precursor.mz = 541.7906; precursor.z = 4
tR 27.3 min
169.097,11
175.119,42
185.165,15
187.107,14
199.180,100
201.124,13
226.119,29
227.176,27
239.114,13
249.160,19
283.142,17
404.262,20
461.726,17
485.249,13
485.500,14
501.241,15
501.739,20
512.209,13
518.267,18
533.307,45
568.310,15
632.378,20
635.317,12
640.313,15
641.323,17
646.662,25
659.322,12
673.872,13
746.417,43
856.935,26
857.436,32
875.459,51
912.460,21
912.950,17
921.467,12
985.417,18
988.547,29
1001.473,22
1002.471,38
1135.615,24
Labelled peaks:
  175.119 y1 +R
  404.262 y3 +TK
  533.307 y4 +E
  632.378 y5 +V
  746.417 y6 +N
  875.459 y7 +E
  988.547 y8 +I
  1135.615 y9 +F
  568.310 y9^2+
  856.935 y14^2+
  646.662 y16^3+ +PQ
  485.249 y16^4+
  227.176 b2 +II
  641.323 y10-17^2+
  912.460 y15-17^2+
  199.180 a2
  226.119 int(PQ)
  283.142 int(PQG)
  512.209 int(PQGND)
  485.500 y16^4+ isotope
  857.436 y14^2+ isotope
Rank 1: IIPQGNDKYFIENVETKR - 0.99
Modified residues: none | Molecular formula: C97H154N26O30 | Share of listed intensity explained: 66% | Cleavages seen: 10 of 17

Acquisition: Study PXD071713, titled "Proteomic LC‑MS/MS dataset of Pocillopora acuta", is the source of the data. Sample: Pocillopora acuta. Sample conditions: material: whole larvae (pool of 10); time: stage 4 settler. Proteolysis: trypsin. These are HCD spectra acquired on Q Exactive HF.